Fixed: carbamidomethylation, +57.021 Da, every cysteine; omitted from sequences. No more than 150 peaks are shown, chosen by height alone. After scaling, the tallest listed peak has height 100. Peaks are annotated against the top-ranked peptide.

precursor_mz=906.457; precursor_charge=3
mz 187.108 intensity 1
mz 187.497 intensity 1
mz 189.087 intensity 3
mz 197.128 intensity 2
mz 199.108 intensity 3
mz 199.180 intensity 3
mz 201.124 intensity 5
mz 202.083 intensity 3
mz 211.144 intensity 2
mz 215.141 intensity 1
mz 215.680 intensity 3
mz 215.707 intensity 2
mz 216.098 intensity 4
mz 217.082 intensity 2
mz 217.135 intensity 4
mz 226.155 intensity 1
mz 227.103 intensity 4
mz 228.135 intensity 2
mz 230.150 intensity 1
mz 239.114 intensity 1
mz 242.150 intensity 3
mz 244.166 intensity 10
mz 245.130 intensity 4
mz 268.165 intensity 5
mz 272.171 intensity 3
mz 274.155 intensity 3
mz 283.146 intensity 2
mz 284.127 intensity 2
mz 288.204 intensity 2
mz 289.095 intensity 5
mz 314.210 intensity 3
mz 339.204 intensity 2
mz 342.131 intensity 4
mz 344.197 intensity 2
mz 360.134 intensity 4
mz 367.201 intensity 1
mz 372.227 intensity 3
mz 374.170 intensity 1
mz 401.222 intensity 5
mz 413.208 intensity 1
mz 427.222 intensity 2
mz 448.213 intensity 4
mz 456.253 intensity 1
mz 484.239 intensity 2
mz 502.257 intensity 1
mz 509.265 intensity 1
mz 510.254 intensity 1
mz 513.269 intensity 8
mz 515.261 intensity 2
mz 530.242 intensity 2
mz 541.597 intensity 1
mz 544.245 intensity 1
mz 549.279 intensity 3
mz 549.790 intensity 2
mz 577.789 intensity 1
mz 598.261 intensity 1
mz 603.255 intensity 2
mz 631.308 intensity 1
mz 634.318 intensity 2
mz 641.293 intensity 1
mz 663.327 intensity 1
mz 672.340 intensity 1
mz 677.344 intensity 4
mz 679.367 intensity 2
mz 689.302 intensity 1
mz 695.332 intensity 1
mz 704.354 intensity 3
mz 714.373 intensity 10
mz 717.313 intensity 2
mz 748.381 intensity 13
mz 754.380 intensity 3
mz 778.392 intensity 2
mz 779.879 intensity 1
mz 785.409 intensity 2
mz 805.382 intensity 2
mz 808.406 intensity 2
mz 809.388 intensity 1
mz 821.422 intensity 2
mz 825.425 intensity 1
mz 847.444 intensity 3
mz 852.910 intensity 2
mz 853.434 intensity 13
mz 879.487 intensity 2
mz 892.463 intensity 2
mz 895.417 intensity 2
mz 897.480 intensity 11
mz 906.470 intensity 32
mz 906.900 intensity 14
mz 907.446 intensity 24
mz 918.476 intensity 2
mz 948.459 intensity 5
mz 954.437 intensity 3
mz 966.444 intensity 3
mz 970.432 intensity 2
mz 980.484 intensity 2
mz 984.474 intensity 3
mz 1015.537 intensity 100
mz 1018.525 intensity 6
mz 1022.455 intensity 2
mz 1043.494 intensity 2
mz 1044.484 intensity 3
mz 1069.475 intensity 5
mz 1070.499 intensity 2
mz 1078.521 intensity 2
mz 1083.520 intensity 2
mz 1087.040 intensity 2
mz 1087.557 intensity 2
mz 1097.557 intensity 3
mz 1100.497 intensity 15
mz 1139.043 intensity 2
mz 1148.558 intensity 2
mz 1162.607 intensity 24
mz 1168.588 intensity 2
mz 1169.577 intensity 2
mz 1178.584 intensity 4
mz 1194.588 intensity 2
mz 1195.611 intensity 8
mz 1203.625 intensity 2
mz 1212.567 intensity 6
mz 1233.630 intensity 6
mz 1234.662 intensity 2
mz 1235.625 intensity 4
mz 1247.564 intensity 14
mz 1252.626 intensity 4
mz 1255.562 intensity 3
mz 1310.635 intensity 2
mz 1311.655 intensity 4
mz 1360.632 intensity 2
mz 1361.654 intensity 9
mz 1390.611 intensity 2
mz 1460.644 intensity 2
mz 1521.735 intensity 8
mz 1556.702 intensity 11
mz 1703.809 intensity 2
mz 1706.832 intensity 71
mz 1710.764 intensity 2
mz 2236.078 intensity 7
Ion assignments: 288.204 is y2 | 549.279 is y4 | 677.344 is y5 | 748.381 is y6 | 847.444 is y7 | 918.476 is y8 | 1015.537 is y9 | 1162.607 is y10 | 1233.630 is y11 | 1521.735 is y13 | 1139.043 is y20^2 | 216.098 is b2 | 344.197 is b3 | 853.434 is b8 | 427.222 is b8^2 | 984.474 is b9 | 1097.557 is b10 | 778.392 is b14^2 | 372.227 is y3-17 | 672.340 is y12-18^2 | 1178.584 is y21-18^2 | 484.239 is b9-17^2 | 242.150 is int AVA | 268.165 is int PAV | 339.204 is int PAVA | 360.134 is int CQA | 510.254 is int PPLSD | 544.245 is int PLSDM | 641.293 is int PPLSDM
Proposed sequence: NTKPPLSDMLVCQAFPAVAQCTLR (confident, 99%)
Modifications: only the fixed ones; Elemental formula: C117H193N33O35S3; Theoretical neutral mass: 2716.3499 Da; Matched intensity: 32%; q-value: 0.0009; Protein: Importin-9 (ipo9, Q6PCR2); Protein positions: 682-705; Order not fixed by the main ion series: N1-T2, P5-D8, C12-Q13, C21-T22, L23-R24

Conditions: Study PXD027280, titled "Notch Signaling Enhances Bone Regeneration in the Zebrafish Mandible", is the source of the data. Sample origin: Danio rerio. Recorded for this sample: material: regenerating mandible tissue. Proteins were cut into peptides with trypsin. Instrument: Q Exactive HF. Peaks come from MaxQuant's processed lists, in which most multiply charged fragments are given as 1+.